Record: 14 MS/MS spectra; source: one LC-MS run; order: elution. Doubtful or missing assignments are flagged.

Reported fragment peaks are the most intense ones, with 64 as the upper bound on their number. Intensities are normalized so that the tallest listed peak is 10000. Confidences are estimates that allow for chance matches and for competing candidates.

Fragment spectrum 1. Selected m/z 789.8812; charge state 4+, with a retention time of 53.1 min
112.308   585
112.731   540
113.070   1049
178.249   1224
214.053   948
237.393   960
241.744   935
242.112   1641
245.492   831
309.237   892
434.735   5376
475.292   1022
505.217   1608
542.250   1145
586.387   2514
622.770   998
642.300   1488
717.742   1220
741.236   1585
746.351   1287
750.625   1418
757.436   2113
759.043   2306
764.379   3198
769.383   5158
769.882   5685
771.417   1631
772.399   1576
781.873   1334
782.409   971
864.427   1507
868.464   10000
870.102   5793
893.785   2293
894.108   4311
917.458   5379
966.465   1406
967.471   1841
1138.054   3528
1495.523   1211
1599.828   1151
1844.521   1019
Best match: ASTM[Oxidation]AAPVHPQQQQQPNAYSHPPAAGAQTR [probable]
Elemental formula: C133H206N44O44S | Monoisotopic mass: 3155.4955 Da | Mass error: +0.1 ppm | Share of listed intensity explained: 56% | Neutral mass: 3155.496 Da
Assigned peaks:
* 868.464 = y9
* 870.102 = y24+++
* 769.882 = y15++ isotope
* 917.458 = y26+++
* 434.735 = y9++
* 769.383 = y15++
* 1138.054 = y21++
* 759.043 = y21+++
* 893.785 = y25+++
* 242.112 = b3-H2O
* 771.417 = y8
* 966.465 = y27+++
* 746.351 = b14++

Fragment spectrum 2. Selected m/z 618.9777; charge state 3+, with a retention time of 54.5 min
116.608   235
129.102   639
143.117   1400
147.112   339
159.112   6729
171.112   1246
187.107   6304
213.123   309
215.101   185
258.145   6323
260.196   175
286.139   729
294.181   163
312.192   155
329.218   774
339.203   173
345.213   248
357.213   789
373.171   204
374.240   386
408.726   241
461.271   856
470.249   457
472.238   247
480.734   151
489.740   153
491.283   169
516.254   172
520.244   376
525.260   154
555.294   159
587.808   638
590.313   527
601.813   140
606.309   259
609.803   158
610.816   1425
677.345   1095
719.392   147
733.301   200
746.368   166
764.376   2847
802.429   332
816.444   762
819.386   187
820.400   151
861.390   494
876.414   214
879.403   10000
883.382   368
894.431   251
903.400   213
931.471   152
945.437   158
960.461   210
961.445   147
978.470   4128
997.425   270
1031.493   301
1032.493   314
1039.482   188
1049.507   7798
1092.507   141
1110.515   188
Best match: SKEVHTNQDPLDVSASK [probable]
Elemental formula: C77H127N23O30 | Monoisotopic mass: 1853.9119 Da | Mass error: -0.3 ppm | Share of listed intensity explained: 5% | Neutral mass: 1853.911 Da
Assigned peaks:
* 816.444 = y8
* 129.102 = y1-H2O
* 520.244 = b9++
* 147.112 = y1
* 606.309 = y6
* 408.726 = y8++
* 1039.482 = b9
* 491.283 = y5
* 931.471 = y9
* 820.400 = y15++
* 719.392 = y7

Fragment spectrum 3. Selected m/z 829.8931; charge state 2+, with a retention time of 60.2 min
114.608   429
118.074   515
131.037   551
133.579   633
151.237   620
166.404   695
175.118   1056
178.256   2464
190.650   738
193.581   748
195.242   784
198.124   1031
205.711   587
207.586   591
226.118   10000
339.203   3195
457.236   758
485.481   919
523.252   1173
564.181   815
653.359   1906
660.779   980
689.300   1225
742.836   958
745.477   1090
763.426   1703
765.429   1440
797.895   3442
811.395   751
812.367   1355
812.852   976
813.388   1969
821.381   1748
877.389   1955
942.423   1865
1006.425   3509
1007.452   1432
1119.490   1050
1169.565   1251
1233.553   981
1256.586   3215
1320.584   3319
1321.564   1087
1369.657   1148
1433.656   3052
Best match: PQISNIESTGSGGM[Oxidation]HK [probable]
Elemental formula: C67H111N21O26S | Monoisotopic mass: 1657.7730 Da | Mass error: -0.8 ppm | Share of listed intensity explained: 62% | Neutral mass: 1657.772 Da
Assigned peaks:
* 226.118 = b2
* 1006.425 = y10
* 797.895 = precursor-CH4SO++
* 1320.584 = y13
* 1256.586 = y13-CH4SO
* 339.203 = b3
* 1433.656 = y14
* 813.388 = y9-CH4SO
* 877.389 = y9
* 653.359 = b6
* 942.423 = y10-CH4SO
* 821.381 = precursor-NH3++
* 689.300 = y7
* 523.252 = b5-NH3
* 1119.490 = y11
* 198.124 = a2
* 1233.553 = y12

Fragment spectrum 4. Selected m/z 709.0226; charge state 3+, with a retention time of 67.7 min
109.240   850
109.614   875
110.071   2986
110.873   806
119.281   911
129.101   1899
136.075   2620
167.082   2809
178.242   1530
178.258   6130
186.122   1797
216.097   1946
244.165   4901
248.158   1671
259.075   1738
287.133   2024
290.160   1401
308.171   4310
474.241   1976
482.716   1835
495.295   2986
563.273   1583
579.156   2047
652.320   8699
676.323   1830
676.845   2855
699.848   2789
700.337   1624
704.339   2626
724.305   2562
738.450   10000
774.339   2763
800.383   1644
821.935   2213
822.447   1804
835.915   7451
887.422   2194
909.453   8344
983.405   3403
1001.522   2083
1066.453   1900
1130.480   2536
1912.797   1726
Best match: VAHFANDRVDIIANDQGNR [probable]
Elemental formula: C89H141N31O30 | Monoisotopic mass: 2124.0461 Da | Mass error: -0.0 ppm | Share of listed intensity explained: 38% | Neutral mass: 2124.046 Da
Assigned peaks:
* 652.320 = y17+++
* 909.453 = y16++
* 835.915 = y15++
* 308.171 = b3
* 110.071 = H immonium
* 676.845 = y12-H2O++
* 774.339 = y7
* 887.422 = y8
* 474.241 = y4
* 800.383 = y14++
* 563.273 = b10++
* 290.160 = b3-H2O

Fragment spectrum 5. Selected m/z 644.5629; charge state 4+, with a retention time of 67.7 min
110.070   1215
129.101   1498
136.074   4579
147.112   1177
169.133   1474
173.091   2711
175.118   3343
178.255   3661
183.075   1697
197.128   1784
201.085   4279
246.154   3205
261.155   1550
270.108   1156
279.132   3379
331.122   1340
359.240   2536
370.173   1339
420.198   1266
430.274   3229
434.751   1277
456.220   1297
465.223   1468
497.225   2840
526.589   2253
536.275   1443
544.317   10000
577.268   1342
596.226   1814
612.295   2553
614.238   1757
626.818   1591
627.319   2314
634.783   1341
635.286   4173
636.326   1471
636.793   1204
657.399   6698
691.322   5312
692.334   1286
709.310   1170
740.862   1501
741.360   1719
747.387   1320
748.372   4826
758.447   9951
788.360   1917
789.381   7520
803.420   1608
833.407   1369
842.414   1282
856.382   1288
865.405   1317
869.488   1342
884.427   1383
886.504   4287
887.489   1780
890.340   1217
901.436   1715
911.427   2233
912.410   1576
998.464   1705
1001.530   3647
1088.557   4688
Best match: HPGQISAGYSPVLDC[+71.0371]HTAHIAC[+71.0371]R [probable]
Neutral mass: 2574.222 Da
Assigned peaks:
* 789.381 = y13++
* 691.322 = y11++
* 748.372 = b8
* 136.074 = Y immonium
* 175.118 = y1
* 612.295 = b17+++
* 526.589 = y13+++
* 911.427 = b9
* 741.360 = y12++ isotope
* 998.464 = b10
* 740.862 = y12++
* 577.268 = y9++
* 634.783 = y10++
* 456.220 = b9++
* 842.414 = y7
* 420.198 = b4
* 110.070 = H immonium

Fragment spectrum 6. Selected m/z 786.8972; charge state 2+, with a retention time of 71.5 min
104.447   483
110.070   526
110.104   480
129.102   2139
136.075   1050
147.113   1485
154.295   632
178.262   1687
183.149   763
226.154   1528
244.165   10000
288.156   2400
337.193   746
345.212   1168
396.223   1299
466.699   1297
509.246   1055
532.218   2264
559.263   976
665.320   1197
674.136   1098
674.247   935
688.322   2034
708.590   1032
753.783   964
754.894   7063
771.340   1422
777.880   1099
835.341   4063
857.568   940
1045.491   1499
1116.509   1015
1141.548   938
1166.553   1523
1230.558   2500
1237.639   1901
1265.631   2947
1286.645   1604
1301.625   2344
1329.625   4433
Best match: [Acetyl]-RSMDGM[Oxidation]VPIANVPK [likely]
Neutral mass: 1571.780 Da
Assigned peaks:
* 244.165 = y2
* 754.894 = precursor-CH4SO++
* 1329.625 = b12
* 835.341 = b7
* 1265.631 = b12-CH4SO
* 1230.558 = b11
* 1301.625 = a12
* 532.218 = b4
* 129.102 = y1-H2O
* 226.154 = y2-H2O
* 1166.553 = b11-CH4SO
* 147.113 = y1
* 771.340 = b7-CH4SO
* 396.223 = PIAN internal
* 466.699 = b8++
* 665.320 = b12++
* 1116.509 = b10

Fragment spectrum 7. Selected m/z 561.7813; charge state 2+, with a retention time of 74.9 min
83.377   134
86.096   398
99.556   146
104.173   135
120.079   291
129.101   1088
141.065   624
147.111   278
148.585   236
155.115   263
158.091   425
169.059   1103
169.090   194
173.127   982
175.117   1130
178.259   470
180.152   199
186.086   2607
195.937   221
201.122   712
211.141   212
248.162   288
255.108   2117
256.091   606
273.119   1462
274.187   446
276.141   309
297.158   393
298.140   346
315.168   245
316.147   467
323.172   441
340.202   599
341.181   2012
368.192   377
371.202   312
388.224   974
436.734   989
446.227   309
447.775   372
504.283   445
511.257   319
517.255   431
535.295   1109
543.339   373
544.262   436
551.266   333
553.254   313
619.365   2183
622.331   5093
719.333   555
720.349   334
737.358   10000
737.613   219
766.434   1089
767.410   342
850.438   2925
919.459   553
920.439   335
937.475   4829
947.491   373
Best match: ANSLDSFNVR [confident]
Elemental formula: C47H75N15O17 | Monoisotopic mass: 1121.5465 Da | Mass error: +1.3 ppm | Share of listed intensity explained: 70% | Neutral mass: 1121.548 Da
Assigned peaks:
* 737.358 = y6
* 622.331 = y5
* 937.475 = y8
* 850.438 = y7
* 186.086 = b2
* 255.108 = b3-H2O
* 273.119 = b3
* 175.117 = y1
* 535.295 = y4
* 169.059 = b2-NH3
* 173.127 = SL-CO internal
* 388.224 = y3
* 201.122 = SL internal
* 256.091 = b3-NH3
* 919.459 = y8-H2O
* 316.147 = SLD internal
* 274.187 = y2
* 517.255 = y9-H2O++
* 158.091 = a2
* 86.096 = L/I immonium
* 368.192 = b4-H2O
* 298.140 = SLD-H2O internal
* 920.439 = y8-NH3
* 371.202 = y3-NH3
* 120.079 = F immonium
* 315.168 = NSL internal

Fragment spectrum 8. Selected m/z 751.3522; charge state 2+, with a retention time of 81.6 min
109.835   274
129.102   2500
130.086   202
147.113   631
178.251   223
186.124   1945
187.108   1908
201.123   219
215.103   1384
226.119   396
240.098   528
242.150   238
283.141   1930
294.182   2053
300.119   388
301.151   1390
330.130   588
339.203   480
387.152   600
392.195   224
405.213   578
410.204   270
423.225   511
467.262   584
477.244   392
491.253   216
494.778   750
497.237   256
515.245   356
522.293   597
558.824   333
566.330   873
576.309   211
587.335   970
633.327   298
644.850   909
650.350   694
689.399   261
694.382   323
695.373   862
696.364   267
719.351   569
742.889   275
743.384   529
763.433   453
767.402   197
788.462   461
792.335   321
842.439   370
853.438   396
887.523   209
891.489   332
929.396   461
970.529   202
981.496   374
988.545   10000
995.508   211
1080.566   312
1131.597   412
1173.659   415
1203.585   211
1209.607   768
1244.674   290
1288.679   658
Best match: GALM[Oxidation]ALHGEGSGEEK [likely]
Neutral mass: 1500.690 Da
Assigned peaks:
* 129.102 = y1-H2O
* 147.113 = y1
* 719.351 = precursor-CH4SO++
* 929.396 = y9
* 792.335 = y8
* 242.150 = b3
* 130.086 = y1-NH3

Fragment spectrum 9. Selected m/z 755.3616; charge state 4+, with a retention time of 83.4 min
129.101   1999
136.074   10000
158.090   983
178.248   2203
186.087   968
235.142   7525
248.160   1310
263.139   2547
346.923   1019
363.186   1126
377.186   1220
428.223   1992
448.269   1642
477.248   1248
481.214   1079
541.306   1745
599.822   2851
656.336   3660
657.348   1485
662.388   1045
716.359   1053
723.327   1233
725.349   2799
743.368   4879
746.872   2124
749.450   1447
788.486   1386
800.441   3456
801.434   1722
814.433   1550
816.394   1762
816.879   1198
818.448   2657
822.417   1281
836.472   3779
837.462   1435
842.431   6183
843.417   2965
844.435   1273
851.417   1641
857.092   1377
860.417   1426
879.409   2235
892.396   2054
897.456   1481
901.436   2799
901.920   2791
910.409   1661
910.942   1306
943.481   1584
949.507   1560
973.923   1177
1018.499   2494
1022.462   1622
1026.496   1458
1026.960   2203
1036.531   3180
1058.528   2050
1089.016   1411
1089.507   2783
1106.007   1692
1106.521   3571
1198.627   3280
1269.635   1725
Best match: RDGVLDSVTDQDSKDSTYS[Dehydrated]MSSTLSLTK [unlikely] / RDGVLDSVTDQDSKDSTYSMS[Dehydrated]STLSLTK [unlikely] / RDGVLDSVTDQDSKDSTYSMSST[Dehydrated]LSLTK [unlikely] / RDGVLDSVTDQDSKDSTYSMSS[Dehydrated]TLSLTK [unlikely]
Positional isomers that this scan does not fully resolve.
Neutral mass: 3017.417 Da
Assigned peaks (top candidate):
* 136.074 = Y immonium
* 842.431 = b8
* 743.368 = b7
* 836.472 = y8
* 656.336 = b6
* 1036.531 = y10
* 725.349 = b7-H2O
* 901.920 = b17-NH3++
* 818.448 = y8-H2O
* 1058.528 = b10
* 129.101 = y1-H2O
* 428.223 = b4
* 816.394 = b15++
* 541.306 = b5
* 910.409 = b17++
* 448.269 = y4
* 943.481 = b9
* 949.507 = y9-H2O
* 749.450 = y7
* 1089.016 = y20++
* 248.160 = y2
* 363.186 = b7-H2O++

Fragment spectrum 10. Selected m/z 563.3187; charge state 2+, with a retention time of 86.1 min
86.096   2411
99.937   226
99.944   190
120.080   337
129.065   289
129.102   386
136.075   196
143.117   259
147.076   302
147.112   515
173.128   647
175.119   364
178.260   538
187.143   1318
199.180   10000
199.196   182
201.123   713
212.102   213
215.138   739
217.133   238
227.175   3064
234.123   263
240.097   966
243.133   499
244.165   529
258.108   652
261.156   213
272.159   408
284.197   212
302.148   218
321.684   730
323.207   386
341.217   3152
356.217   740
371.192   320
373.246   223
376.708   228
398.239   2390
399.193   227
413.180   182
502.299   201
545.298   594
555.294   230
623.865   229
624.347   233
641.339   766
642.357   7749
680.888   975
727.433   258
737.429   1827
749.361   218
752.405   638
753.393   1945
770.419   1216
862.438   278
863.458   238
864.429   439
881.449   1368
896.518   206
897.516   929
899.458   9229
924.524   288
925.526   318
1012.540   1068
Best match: LIEQPFGPPK [confident]
Elemental formula: C54H84N12O14 | Monoisotopic mass: 1124.6230 Da | Mass error: -0.1 ppm | Share of listed intensity explained: 75% | Neutral mass: 1124.623 Da
Assigned peaks:
* 199.180 = a2
* 899.458 = y8
* 642.357 = y6
* 341.217 = y3
* 227.175 = b2
* 86.096 = L/I immonium
* 398.239 = y4
* 753.393 = y7-NH3
* 881.449 = y8-H2O
* 770.419 = y7
* 1012.540 = y9
* 240.097 = EQ-H2O internal
* 356.217 = b3
* 215.138 = IE-CO internal
* 321.684 = y6++
* 258.108 = EQ internal
* 244.165 = y2
* 147.112 = y1
* 243.133 = IE internal
* 323.207 = y3-H2O
* 129.102 = y1-H2O
* 120.080 = F immonium
* 371.192 = IEQ internal
* 302.148 = PFG internal

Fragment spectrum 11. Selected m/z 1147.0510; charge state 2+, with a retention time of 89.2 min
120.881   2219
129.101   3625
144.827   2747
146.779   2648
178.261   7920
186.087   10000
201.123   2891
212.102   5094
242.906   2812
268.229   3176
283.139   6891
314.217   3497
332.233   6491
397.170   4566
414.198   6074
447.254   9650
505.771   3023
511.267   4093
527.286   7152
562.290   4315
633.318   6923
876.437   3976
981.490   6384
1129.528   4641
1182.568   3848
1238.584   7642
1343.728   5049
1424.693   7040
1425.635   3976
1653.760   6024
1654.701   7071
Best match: GQLDLINDGEGSLSNFADN[Deamidated]GKK [probable]
Elemental formula: C96H153N27O38 | Monoisotopic mass: 2292.0870 Da | Mass error: +0.2 ppm | Share of listed intensity explained: 56% | Neutral mass: 2292.087 Da
Assigned peaks:
* 186.087 = b2
* 447.254 = y4
* 1238.584 = y12
* 527.286 = b5
* 1424.693 = y14
* 633.318 = y6
* 332.233 = y3
* 414.198 = b4
* 1653.760 = y16
* 397.170 = b4-NH3
* 562.290 = y5
* 876.437 = y8-H2O
* 129.101 = y1-H2O
* 314.217 = y3-H2O
* 201.123 = SL internal

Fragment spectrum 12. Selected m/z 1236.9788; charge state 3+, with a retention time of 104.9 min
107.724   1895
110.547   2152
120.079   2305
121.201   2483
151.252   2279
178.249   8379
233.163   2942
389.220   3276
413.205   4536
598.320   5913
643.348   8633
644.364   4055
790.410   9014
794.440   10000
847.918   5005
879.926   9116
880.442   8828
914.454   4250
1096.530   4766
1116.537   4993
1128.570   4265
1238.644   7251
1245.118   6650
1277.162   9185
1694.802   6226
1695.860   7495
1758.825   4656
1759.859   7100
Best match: FLQNSNLGGIIPTVNGKPVPPM[Oxidation]LTSPNDFPNWVK with an M+1 precursor [unlikely] / FLQNSNLGGIIPTVN[Deamidated]GKPVPPM[Oxidation]LTSPNDFPNWVK [unlikely]
Deamidation and a 13C precursor both add about 1 Da.
Neutral mass: 3707.915 Da (M+1 peak)
Assigned peaks (top candidate):
* 879.926 = y15++
* 790.410 = y6
* 643.348 = y5
* 847.918 = y15-CH4SO++
* 1116.537 = y9
* 1758.825 = y15
* 914.454 = b9-NH3
* 389.220 = b3
* 233.163 = a2
* 120.079 = F immonium

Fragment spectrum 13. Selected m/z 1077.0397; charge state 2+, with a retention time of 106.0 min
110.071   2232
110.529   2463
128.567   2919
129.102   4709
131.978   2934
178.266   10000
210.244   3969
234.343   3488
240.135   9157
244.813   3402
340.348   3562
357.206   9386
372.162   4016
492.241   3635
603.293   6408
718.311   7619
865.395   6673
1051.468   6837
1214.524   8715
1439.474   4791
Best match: EKVLLDQIYWFN[Deamidated]HFSNV [probable]
Elemental formula: C103H145N23O28 | Monoisotopic mass: 2152.0629 Da | Mass error: +0.9 ppm | Share of listed intensity explained: 45% | Neutral mass: 2152.065 Da
Assigned peaks:
* 240.135 = b2-H2O
* 1214.524 = y9
* 718.311 = y6
* 1051.468 = y8
* 865.395 = y7
* 603.293 = y5
* 110.071 = H immonium

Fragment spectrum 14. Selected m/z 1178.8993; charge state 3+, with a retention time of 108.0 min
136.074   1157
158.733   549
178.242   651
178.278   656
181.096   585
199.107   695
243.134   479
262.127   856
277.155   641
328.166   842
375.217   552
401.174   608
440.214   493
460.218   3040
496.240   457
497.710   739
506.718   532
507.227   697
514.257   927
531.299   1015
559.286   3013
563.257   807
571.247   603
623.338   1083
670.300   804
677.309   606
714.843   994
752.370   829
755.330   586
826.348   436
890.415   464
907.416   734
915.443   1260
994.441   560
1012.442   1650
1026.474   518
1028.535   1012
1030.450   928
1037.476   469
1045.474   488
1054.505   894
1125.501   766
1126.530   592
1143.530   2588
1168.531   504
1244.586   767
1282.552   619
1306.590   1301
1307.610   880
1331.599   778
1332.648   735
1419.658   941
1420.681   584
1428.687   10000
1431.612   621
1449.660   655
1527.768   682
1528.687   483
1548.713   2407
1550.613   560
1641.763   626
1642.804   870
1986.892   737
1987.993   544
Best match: VPQN[Deamidated]GSGNSTSIYLEPTFNVPSSELYETFLDK [probable]
Elemental formula: C158H236N36O56 | Monoisotopic mass: 3533.6726 Da | Mass error: +1.0 ppm | Share of listed intensity explained: 61% | Neutral mass: 3533.676 Da
Assigned peaks:
* 1428.687 = y12
* 460.218 = PTFN internal
* 559.286 = PTFNV internal
* 1143.530 = b12
* 1548.713 = b15
* 1012.442 = b11-H2O
* 1306.590 = b13
* 915.443 = y7
* 136.074 = Y immonium
* 623.338 = y5
* 1028.535 = y8
* 714.843 = y12++
* 1419.658 = b14
* 1030.450 = b11
* 752.370 = y6
* 1244.586 = y10
* 1125.501 = b12-H2O
* 199.107 = PT internal
* 1527.768 = y13
* 277.155 = IY internal
* 677.309 = PSSELY internal
* 755.330 = b8
* 181.096 = PT-H2O internal
* 375.217 = y3
* 440.214 = b4
* 243.134 = LE internal

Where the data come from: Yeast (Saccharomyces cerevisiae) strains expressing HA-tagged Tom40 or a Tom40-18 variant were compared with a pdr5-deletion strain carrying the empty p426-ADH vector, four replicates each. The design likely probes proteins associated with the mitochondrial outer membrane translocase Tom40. Sample details: organism: Saccharomyces cerevisiae. Enzyme used for proteolysis: trypsin. Fragmented by HCD.